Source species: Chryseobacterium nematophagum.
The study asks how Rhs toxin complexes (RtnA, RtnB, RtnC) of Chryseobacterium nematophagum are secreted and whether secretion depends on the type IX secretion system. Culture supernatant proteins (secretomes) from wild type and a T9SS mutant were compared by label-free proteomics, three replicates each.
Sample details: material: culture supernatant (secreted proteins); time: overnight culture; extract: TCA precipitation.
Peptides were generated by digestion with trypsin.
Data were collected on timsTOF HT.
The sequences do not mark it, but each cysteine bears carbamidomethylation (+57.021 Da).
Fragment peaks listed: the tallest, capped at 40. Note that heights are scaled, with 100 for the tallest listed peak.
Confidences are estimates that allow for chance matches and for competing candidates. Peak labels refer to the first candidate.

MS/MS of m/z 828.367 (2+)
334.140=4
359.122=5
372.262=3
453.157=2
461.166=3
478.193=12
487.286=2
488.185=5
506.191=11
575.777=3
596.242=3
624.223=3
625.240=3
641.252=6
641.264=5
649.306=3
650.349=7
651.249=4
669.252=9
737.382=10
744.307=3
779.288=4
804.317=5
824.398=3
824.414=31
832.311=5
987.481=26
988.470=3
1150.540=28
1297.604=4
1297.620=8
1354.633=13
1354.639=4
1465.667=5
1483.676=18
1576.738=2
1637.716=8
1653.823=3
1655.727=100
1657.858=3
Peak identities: 372.262 y3; 487.286 y4; 650.349 y5; 737.382 y6; 824.414 y7; 987.481 y8; 1150.540 y9; 575.777 y9++; 1297.604 y10; 649.306 y10++; 1354.633 y11; 1483.676 y12; 359.122 b4; 506.191 b5; 669.252 b6; 832.311 b7; 1465.667 y12-H2O; 488.185 b5-H2O; 651.249 b6-H2O; 478.193 a5; 641.252 a6; 804.317 a7; 1655.727 precursor; 334.140 internal EGF
Ranking:
  GDEGFYYSSYDKPK: 99%
Modified residues: none
Elemental formula: C76H102N16O26
Theoretical neutral mass: 1654.7151 Da
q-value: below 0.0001
Residues whose order the peaks leave open: G1-D2, K12-K14